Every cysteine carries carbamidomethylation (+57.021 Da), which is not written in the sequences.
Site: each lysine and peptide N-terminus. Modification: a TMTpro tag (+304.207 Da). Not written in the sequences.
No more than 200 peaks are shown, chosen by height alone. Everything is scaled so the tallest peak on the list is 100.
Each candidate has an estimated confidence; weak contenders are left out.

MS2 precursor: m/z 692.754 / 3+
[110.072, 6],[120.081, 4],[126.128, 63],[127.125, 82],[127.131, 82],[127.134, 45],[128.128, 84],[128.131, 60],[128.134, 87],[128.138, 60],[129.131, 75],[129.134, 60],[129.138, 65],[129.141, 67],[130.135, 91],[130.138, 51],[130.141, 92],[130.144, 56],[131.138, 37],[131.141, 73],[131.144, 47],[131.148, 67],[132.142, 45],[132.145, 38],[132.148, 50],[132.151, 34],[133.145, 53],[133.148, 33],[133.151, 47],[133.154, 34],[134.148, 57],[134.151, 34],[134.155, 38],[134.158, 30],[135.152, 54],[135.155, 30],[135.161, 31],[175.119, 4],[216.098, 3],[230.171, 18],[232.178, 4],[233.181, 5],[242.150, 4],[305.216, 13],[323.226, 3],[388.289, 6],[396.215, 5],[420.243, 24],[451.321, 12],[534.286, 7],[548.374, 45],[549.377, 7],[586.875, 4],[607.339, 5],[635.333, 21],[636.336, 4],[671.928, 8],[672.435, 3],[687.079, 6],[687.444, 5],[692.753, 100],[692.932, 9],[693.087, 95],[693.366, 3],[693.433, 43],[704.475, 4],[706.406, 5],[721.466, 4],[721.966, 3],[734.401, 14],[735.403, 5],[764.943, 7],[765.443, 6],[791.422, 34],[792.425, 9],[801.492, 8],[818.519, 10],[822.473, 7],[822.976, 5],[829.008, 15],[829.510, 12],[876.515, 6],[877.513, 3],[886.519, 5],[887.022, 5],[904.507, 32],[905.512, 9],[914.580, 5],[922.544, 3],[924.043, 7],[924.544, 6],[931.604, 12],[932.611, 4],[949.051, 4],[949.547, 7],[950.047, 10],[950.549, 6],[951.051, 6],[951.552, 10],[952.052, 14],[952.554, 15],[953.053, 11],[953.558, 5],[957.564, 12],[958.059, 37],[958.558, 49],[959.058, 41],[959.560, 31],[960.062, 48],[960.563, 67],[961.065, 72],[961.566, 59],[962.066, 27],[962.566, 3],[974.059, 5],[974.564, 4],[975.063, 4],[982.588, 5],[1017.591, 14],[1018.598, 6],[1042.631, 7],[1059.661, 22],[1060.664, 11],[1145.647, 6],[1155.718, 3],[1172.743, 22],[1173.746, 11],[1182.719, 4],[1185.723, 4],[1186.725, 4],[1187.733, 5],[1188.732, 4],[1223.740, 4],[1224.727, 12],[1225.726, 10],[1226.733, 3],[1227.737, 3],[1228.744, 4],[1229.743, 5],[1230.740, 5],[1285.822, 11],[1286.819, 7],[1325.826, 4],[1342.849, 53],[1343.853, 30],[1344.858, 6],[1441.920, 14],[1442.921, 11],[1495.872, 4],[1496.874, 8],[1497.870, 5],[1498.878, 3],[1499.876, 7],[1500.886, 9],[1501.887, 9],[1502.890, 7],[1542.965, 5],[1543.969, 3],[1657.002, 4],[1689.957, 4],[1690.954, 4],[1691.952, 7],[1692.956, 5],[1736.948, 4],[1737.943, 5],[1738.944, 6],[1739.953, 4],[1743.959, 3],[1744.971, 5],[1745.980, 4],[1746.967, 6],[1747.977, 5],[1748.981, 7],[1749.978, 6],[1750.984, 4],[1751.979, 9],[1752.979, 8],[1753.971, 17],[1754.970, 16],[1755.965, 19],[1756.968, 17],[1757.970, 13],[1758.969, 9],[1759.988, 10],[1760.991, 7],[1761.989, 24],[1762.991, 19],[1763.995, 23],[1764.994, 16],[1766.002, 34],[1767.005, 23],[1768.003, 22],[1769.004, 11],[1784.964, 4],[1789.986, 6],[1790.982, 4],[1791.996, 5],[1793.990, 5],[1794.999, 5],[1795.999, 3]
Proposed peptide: N[Deamidated]NTVGLIQLNRPK (confidence 0.99)
PTMs: deamidation on N1
Elemental formula: C79[13C]14H160N22[15N]4O26
Cleavages seen: 12 of 12
Protein's organism: Homo sapiens
Neutral mass: 2075.240 Da
Fragment annotation: 126.128 reporter ion; 127.125 reporter ion; 127.131 reporter ion; 127.134 reporter ion; 128.128 reporter ion; 128.131 reporter ion; 128.134 reporter ion; 128.138 reporter ion; 129.131 reporter ion; 129.134 reporter ion; 129.138 reporter ion; 129.141 reporter ion; 130.135 reporter ion; 130.138 reporter ion; 130.141 reporter ion; 130.144 reporter ion; 131.138 reporter ion; 131.141 reporter ion; 131.144 reporter ion; 131.148 reporter ion; 132.142 reporter ion; 132.145 reporter ion; 132.148 reporter ion; 132.151 reporter ion; 133.145 reporter ion; 133.148 reporter ion; 133.151 reporter ion; 133.154 reporter ion; 134.148 reporter ion; 134.151 reporter ion; 134.155 reporter ion; 134.158 reporter ion; 135.152 reporter ion; 135.155 reporter ion; 135.161 reporter ion; 216.098 NT internal; 242.150 IQ internal; 305.216 tag ion; 420.243 b1; 451.321 y1; 534.286 b2; 548.374 y2; 549.377 y2 13C; 586.875 y7 2+; 607.339 a3; 635.333 b3; 636.336 b3 13C; 671.928 y9 2+; 672.435 y9 2+ 13C; 687.079 precursor-NH3 3+; 687.444 y3-NH3; 692.753 precursor 3+; 693.087 precursor 3+ 13C; 704.475 y3; 706.406 a4; 721.466 y10 2+; 721.966 y10 2+ 13C; 734.401 b4; 735.403 b4 13C; 764.943 b11 2+; 765.443 b11 2+ 13C; 791.422 b5; 792.425 b5 13C; 801.492 y4-NH3; 818.519 y4; 829.008 y12 2+; 829.510 y12 2+ 13C; 876.515 a6; 877.513 a6 13C; 904.507 b6; 905.512 b6 13C; 914.580 y5-NH3; 931.604 y5; 932.611 y5 13C; 1017.591 b7; 1018.598 b7 13C; 1042.631 y6-NH3; 1059.661 y6; 1060.664 y6 13C; 1145.647 b8; 1155.718 y7-NH3; 1172.743 y7; 1173.746 y7 13C; 1285.822 y8; 1286.819 y8 13C; 1325.826 y9-NH3; 1342.849 y9; 1343.853 y9 13C; 1344.858 y9 13C2; 1441.920 y10; 1442.921 y10 13C; 1542.965 y11; 1543.969 y11 13C; 1657.002 y12

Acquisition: The sample material stems from Homo sapiens. Sample details: material: cells. Proteolysis was carried out with trypsin. Ions fragmented via HCD.